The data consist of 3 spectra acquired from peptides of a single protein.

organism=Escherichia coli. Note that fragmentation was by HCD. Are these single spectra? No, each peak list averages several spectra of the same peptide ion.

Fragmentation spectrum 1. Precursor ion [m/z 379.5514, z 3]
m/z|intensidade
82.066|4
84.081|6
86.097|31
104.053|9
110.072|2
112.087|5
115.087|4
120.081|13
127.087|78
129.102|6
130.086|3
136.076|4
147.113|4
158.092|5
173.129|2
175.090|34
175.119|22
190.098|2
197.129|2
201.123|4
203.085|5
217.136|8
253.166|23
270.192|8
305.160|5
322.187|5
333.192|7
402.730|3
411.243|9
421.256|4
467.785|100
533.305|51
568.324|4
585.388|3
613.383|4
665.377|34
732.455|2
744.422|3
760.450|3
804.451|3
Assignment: AMLRPFVFR (99%)
Interpreted peaks: 175.12 = y1, 322.19 = y2, 421.26 = y3, 568.32 = y4, 665.38 = y5, 333.19 = y5(2+), 411.24 = y6(2+), 467.79 = y7(2+), 533.31 = y8(2+), 203.09 = b2, 158.09 = y1-NH3, 305.16 = y2-NH3, 804.45 = y6-NH3, 402.73 = y6-NH3(2+), 175.09 = a2, 270.19 = int(LR), 86.10 = immonium L/I, 104.05 = immonium M, 112.09 = immonium R-NH3, 120.08 = immonium F

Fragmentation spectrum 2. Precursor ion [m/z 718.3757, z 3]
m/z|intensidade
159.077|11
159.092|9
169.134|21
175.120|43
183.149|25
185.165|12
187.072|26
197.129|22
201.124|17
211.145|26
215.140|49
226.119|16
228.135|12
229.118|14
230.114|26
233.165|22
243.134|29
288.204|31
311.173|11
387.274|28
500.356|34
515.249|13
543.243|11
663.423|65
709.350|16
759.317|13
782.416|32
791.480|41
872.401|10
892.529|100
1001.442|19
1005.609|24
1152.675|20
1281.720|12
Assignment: ADEGGITDIEFITQYLVLR (99%)
Interpreted peaks: 175.12 = y1, 288.20 = y2, 387.27 = y3, 500.36 = y4, 663.42 = y5, 791.48 = y6, 892.53 = y7, 1005.61 = y8, 1152.68 = y9, 1281.72 = y10, 187.07 = b2, 543.24 = b6, 759.32 = b8, 872.40 = b9, 1001.44 = b10, 159.08 = a2, 515.25 = a6, 197.13 = int(IT-H2O), 201.12 = int(DI-CO), 215.14 = int(IT), 228.14 = int(GGI), 229.12 = int(DI), 230.11 = int(TQ), 243.13 = int(IE)

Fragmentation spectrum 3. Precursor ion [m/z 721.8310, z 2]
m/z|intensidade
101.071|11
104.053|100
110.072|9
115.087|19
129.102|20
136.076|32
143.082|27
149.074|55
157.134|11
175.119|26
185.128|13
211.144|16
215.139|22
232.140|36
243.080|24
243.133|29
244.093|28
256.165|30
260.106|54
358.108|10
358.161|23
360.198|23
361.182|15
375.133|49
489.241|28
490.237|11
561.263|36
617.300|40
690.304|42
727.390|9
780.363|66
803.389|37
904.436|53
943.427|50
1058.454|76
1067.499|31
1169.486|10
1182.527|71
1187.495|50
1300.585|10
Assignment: AALEDYYQEQGR (99%)
Interpreted peaks: 175.12 = y1, 232.14 = y2, 360.20 = y3, 489.24 = y4, 617.30 = y5, 780.36 = y6, 943.43 = y7, 1058.45 = y8, 1187.50 = y9, 1300.59 = y10, 143.08 = b2, 256.17 = b3, 1169.49 = y9-H2O, 115.09 = a2, 157.13 = int(AL-CO), 185.13 = int(AL), 215.14 = int(LE-CO), 243.13 = int(LE), 358.16 = int(LED), 101.07 = immonium Q, 136.08 = immonium Y, 490.24 = y4 isotope

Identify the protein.
Bifunctional glutamine synthetase adenylyltransferase/adenylyl-removing enzyme (glnE, P30870).

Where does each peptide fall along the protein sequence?
AALEDYYQEQGR (240-251), AMLRPFVFR (277-285), ADEGGITDIEFITQYLVLR (847-865).

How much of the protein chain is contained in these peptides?
They account for 40 of the protein's 946 residues (4%).